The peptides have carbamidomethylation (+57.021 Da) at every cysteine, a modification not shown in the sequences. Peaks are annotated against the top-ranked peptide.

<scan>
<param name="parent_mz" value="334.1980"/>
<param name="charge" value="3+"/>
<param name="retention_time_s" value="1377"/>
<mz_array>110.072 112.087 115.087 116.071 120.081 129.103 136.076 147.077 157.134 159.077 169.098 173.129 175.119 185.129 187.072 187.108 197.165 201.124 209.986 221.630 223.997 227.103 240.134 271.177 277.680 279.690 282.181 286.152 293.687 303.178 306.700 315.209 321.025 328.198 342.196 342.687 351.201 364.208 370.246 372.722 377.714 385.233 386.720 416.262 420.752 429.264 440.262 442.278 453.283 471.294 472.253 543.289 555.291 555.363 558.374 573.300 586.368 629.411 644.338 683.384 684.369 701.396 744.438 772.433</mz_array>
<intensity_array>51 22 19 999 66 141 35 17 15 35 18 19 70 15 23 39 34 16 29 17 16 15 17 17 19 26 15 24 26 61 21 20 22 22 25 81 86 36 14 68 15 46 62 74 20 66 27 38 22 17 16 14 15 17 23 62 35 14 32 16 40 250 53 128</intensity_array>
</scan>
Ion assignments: y1 +P at 116.07 | b5 at 586.37 | b5^2 at 293.69 | b6 +D at 701.40 | b6^2 at 351.20 | b7 +A at 772.43 | b7^2 at 386.72 | y3-H2O at 282.18 | b6-H2O at 683.38 | b6-NH3 at 684.37 | b6-H2O^2 at 342.20 | b6-NH3^2 at 342.69 | b7-H2O^2 at 377.71 | a5 at 558.37 | a7 at 744.44 | prec-H2O^3 at 328.20 | internal AL-CO at 157.13 | internal DA-CO at 159.08 | internal TV-CO at 173.13 | internal AL at 185.13 | internal DA at 187.07 | internal TV at 201.12 | internal RTVD at 472.25 | immonium R-NH3 at 112.09
Rank 1: KTRTVDALP (confidence 0.99)
Modifications: none; Formula: C43H77N13O14; Monoisotopic mass: 999.5713 Da; Mass error: +0.9 ppm; Share of listed intensity explained: 60%; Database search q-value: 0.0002; Precursor neutral mass: 999.572 Da; Residues the ladder does not order: K1-V5

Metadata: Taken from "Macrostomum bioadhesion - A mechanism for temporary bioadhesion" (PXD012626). In terms of species, the sample is from Macrostomum lignano. The protein sample was treated with Lys-N for digestion. Note that the data were acquired on Q Exactive with HCD fragmentation.